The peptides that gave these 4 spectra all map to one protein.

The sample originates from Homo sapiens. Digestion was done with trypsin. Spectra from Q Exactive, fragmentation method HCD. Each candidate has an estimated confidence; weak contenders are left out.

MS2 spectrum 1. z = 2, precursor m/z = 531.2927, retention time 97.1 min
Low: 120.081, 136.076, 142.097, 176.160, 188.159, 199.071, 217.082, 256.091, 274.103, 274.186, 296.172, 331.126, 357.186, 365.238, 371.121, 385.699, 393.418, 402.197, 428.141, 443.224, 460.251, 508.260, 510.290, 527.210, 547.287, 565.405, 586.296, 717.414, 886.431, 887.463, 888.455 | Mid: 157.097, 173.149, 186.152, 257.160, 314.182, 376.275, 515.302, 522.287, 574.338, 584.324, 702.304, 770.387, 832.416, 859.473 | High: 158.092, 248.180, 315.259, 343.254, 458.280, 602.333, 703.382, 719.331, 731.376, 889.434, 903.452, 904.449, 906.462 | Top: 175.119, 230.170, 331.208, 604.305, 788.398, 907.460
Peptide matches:
#1 (tmt)-LDGSEGVR | 99%
Marked peaks: 175.119 is y1, 274.186 is y2, 331.208 is y3, 460.251 is y4, 547.287 is y5, 604.305 is y6, 719.331 is y7, 343.254 is b1, 458.280 is b2, 515.302 is b3, 602.333 is b4, 731.376 is b5, 788.398 is b6, 887.463 is b7, 158.092 is y1-NH3, 257.160 is y2-NH3, 314.182 is y3-NH3, 443.224 is y4-NH3, 586.296 is y6-H2O, 702.304 is y7-NH3, 584.324 is b4-H2O, 770.387 is b6-H2O, 315.259 is a1, 574.338 is a4, 703.382 is a5, 859.473 is a7, 522.287 is parent-H2O²⁺, 157.097 is internal GV, 199.071 is internal SE-H2O, 217.082 is internal SE, 256.091 is internal GSE-H2O, 274.103 is internal GSE, 331.126 is internal GSEG, 230.170 is intact tag

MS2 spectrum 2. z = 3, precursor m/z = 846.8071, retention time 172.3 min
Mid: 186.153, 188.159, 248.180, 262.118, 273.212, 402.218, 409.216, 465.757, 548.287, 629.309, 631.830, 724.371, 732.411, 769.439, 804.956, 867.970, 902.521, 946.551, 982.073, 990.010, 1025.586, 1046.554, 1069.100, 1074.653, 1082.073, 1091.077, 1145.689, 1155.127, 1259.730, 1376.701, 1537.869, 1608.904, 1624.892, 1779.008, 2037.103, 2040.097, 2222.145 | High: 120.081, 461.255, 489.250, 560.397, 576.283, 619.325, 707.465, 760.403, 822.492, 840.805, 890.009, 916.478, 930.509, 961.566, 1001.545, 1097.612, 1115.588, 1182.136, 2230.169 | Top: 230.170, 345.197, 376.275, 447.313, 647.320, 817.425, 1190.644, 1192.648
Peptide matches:
#1 (tmt)-DGSSALGLANFNAIRDFIAK(tmt) | 99%
Marked peaks: 376.275 is y1, 447.313 is y2, 560.397 is y3, 707.465 is y4, 822.492 is y5, 1537.869 is y11, 769.439 is y11²⁺, 1608.904 is y12, 804.956 is y12²⁺, 1779.008 is y14, 890.009 is y14²⁺, 946.551 is y15²⁺, 982.073 is y16²⁺, 1025.586 is y17²⁺, 1069.100 is y18²⁺, 1097.612 is y19²⁺, 345.197 is b1, 402.218 is b2, 489.250 is b3, 576.283 is b4, 647.320 is b5, 760.403 is b6, 817.425 is b7, 930.509 is b8, 1001.545 is b9, 1115.588 is b10, 1376.701 is b12, 916.478 is b16²⁺, 990.010 is b17²⁺, 1046.554 is b18²⁺, 1082.073 is b19²⁺, 961.566 is y6-NH3, 1074.653 is y7-NH3, 1145.689 is y8-NH3, 1259.730 is y9-NH3, 629.309 is b5-H2O, 461.255 is a3, 548.287 is a4, 619.325 is a5, 732.411 is a6, 840.805 is parent-H2O³⁺, 262.118 is internal NF, 120.081 is immonium F, 230.170 is intact tag

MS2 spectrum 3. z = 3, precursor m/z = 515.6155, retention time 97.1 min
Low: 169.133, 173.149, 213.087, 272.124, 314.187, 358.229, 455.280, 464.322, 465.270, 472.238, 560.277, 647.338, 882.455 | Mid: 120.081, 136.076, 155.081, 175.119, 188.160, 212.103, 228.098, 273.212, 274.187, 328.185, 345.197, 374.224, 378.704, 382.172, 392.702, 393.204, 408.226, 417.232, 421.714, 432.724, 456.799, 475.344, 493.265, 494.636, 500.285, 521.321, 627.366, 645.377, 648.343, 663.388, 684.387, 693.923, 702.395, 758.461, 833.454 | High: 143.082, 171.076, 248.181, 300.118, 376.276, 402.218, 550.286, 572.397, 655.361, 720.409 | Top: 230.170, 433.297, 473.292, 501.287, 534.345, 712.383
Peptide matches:
#1 (tmt)-DGVPGGP(ox)GETGK(tmt) | 90%
Marked peaks: 376.276 is y1, 433.297 is y2, 534.345 is y3, 663.388 is y4, 720.409 is y5, 833.454 is y6, 417.232 is y6²⁺, 345.197 is b1, 402.218 is b2, 501.287 is b3, 655.361 is b5, 712.383 is b6, 882.455 is b8, 645.377 is y4-H2O, 702.395 is y5-H2O, 408.226 is y6-H2O²⁺, 374.224 is a2, 473.292 is a3, 627.366 is a5, 684.387 is a6, 143.082 is internal GP(ox)-CO, 155.081 is internal PG, 171.076 is internal GP(ox), 212.103 is internal PGG, 228.098 is internal GGP(ox), 300.118 is internal P(ox)GE, 382.172 is internal PGGP(ox)G, 230.170 is intact tag

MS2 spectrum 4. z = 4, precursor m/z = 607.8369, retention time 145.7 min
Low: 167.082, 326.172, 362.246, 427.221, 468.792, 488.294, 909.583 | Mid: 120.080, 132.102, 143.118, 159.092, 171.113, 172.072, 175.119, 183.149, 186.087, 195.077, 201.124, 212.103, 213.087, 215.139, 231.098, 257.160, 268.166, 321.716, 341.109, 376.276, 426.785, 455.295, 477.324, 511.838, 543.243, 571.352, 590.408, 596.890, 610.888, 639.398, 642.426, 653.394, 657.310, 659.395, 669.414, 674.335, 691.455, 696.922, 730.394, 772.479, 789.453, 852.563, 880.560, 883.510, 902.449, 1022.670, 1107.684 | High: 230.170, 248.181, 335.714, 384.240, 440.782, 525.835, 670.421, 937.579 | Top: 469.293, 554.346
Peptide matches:
#1 (tmt)-RGGAVPIGIGIGNADITEM(ox)QTI | 90%
Marked peaks: 132.102 is y1, 571.352 is b4, 670.421 is b5, 335.714 is b5²⁺, 384.240 is b6²⁺, 880.560 is b7, 440.782 is b7²⁺, 937.579 is b8, 469.293 is b8²⁺, 525.835 is b9²⁺, 1107.684 is b10, 554.346 is b10²⁺, 610.888 is b11²⁺, 639.398 is b12²⁺, 789.453 is b15²⁺, 215.139 is y2-H2O, 674.335 is y6-CH4SO, 902.449 is y8-CH4SO, 653.394 is b5-NH3, 642.426 is a5, 852.563 is a7, 909.583 is a8, 143.118 is internal AV-CO, 171.113 is internal AV, 172.072 is internal GN, 186.087 is internal NA, 213.087 is internal TE-H2O, 231.098 is internal TE, 268.166 is internal AVP, 230.170 is intact tag

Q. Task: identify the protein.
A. Collagen alpha-3(VI) chain (COL6A3, P12111).